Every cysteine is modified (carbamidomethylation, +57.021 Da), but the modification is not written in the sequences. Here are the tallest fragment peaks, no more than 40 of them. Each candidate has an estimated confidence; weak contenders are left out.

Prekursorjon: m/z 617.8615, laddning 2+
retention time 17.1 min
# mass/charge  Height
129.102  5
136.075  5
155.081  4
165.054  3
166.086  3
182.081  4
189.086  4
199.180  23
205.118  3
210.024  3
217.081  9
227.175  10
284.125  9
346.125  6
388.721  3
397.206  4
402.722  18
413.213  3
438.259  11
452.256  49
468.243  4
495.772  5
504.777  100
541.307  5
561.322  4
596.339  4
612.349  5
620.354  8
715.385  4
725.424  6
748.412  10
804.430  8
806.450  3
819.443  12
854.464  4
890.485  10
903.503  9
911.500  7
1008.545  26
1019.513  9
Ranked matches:
1. LLPGELAKHAVS - 99%
Modifications: none
Formula: C56H95N15O16
Monoisotopic mass: 1233.7081 Da
Cleavages seen: 9 of 11
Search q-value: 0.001
Measured neutral mass: 1233.708 Da
Residues the ladder does not order: H9-A10, V11-S12
Identified fragments: y(2) +VS 205.12, y(4) +HA 413.21, y(5) +K 541.31, y(6) +A 612.35, y(7) +L 725.42, y(8) +E 854.46, y(9) +G 911.50, y(10) +P 1008.55, y(10)^2 504.78, y(11)^2 +L 561.32, b(2) +LL 227.18, y(10)-H2O^2 495.77, a(2) 199.18, int(PG) 155.08, int(PGE) 284.13, int(LPGE) 397.21, int(PGELA) 468.24, int(PGELAK) 596.34

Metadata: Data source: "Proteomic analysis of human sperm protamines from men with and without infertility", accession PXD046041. The specimen is from Homo sapiens. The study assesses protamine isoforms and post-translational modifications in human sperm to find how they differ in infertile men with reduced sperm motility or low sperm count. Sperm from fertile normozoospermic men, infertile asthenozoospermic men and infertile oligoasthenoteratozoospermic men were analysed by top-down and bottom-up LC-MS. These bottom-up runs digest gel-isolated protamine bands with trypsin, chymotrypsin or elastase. Recorded for this sample: material: sperm; extract: acid-extracted protamines, gel bands of protamine 1 and 2. Proteolytic enzyme: chymotrypsin. Instrument for these spectra: Orbitrap Fusion Lumos.